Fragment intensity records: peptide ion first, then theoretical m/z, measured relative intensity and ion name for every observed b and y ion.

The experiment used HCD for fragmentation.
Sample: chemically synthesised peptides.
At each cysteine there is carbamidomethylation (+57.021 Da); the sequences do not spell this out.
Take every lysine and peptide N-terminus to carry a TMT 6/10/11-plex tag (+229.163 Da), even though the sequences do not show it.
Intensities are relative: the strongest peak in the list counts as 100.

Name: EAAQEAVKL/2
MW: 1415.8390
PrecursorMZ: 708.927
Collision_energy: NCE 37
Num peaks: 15
359.213 100 b1
430.250 70 b2
489.360 77 y2
501.287 56 b3
588.428 40 y3
629.346 57 b4
643.379 76 b8++
659.465 54 y4
758.388 71 b5
788.508 34 y5
829.425 81 b6
916.567 23 y6
928.494 59 b7
987.604 26 y7
1058.641 38 y8

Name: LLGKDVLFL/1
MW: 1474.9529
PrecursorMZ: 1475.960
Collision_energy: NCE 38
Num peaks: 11
343.254 23 b1
456.338 10 b2
513.360 7 b3
870.618 11 b4
963.608 3 y6
985.645 100 b5
1020.629 5 y7
1084.713 22 b6
1133.713 4 y8
1197.797 16 b7
1344.865 6 b8

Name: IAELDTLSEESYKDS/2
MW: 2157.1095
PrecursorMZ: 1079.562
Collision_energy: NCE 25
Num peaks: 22
343.254 27 b1
414.291 14 b2
543.334 20 b3
578.335 10 y3
656.418 14 b4
741.398 7 y4
771.445 55 b5
828.430 15 y5
872.493 9 b6
957.473 12 y6
969.527 30 b13++
985.577 18 b7
1027.041 100 b14++
1072.609 9 b8
1086.515 8 y7
1173.547 22 y8
1201.651 6 b9
1286.631 7 y9
1330.694 5 b10
1387.679 17 y10
1502.706 4 y11
1615.790 3 y12

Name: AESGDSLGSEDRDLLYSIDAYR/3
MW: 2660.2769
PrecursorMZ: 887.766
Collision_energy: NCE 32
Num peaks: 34
175.119 39 y1
301.207 17 b1
338.182 2 y2
409.219 84 y3
430.250 13 b2
517.282 6 b3
524.246 5 y4
574.303 3 b4
637.330 5 y5
689.330 55 b5
692.865 51 y11++
717.339 9 b12++
724.362 11 y6
750.378 28 y12++
774.852 32 b13++
776.362 12 b6
831.394 9 b14++
889.446 13 b7
946.468 6 b8
969.468 15 b16++
986.984 75 y17++
1000.510 14 y8
1012.984 13 b17++
1033.500 4 b9
1069.526 8 b18++
1073.008 4 y19++
1113.594 19 y9
1116.524 13 y20++
1127.040 100 b19++
1162.542 29 b10
1181.046 12 y21++
1228.621 11 y10
1244.090 18 b21++
1277.569 18 b11

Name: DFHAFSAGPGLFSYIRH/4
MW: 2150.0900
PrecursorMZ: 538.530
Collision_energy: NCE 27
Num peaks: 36
156.077 15 y1
294.666 5 y4++
312.178 4 y2
315.166 19 b3++
338.182 10 y5++
345.197 6 b1
350.684 19 b4++
411.716 20 y6++
424.219 6 b5++
425.262 12 y3
467.735 6 b6++
492.266 5 b2
503.253 5 b7++
531.764 36 b8++
545.296 5 y9++
573.806 5 y10++
580.290 2 b9++
588.325 21 y4
602.974 2 y16+++
608.801 100 b10++
629.324 5 b3
652.841 9 y12++
665.343 38 b11++
666.014 5 b16+++
675.357 49 y5
700.362 3 b4
726.375 7 y13++
738.877 3 b12++
761.894 3 y14++
782.393 2 b13++
822.426 19 y6
847.430 3 b5
935.510 1 y7
992.531 2 y8
1005.499 2 b7
1062.521 2 b8